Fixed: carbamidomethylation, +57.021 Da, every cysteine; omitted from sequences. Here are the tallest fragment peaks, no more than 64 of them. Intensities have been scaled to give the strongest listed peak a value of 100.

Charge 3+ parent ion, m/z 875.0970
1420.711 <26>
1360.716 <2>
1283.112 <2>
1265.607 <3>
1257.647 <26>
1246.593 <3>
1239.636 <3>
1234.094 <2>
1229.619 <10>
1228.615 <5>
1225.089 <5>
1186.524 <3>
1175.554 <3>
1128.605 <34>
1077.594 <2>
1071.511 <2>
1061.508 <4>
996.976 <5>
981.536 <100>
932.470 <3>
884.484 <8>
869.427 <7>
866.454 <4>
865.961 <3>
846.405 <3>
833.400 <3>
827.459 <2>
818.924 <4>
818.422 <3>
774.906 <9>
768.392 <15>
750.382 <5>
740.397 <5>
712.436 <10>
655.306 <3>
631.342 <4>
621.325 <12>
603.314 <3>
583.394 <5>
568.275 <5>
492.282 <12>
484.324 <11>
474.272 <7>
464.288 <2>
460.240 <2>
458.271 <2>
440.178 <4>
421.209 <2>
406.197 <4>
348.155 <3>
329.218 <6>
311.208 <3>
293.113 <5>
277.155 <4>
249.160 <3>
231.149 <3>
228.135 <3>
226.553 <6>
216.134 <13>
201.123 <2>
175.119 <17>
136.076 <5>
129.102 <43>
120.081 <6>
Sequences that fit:
1. RFPRPISMMNFANEVSDEIVDR, 90%
Mods: none; Formula: C113H179N33O35S2; Theoretical neutral mass: 2622.2683 Da; Precursor mass error: +0.3 ppm; Share of listed intensity explained: 12%; Protein: Oligoendopeptidase F (Ferpe_1520, H9UDJ5); Location: 231-252; Protein's organism: Fervidobacterium pennivorans; Precursor neutral mass: 2622.269 Da; Order taken from the database: F2-F11, S16-D17, E18-D21
Annotation: F immonium at 120.081 | y1 at 175.119 | y5 at 631.342 | y7 at 833.400 | b14²⁺ at 846.405 | precursor-NH3³⁺ at 869.427 | y8 at 932.470 | b17²⁺ at 996.976 | y9 at 1061.508 | y10 at 1175.554 | b21²⁺ at 1225.089 | y21²⁺ at 1234.094 | y11 at 1246.593

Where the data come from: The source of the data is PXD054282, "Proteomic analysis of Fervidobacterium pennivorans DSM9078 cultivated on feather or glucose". In terms of species, the sample is from Fervidobacterium pennivorans DSM 9078. Conditions of this sample: strain: DSM 9078; genome: CP003260. Enzyme: trypsin. Instrument used: Orbitrap Exploris 480.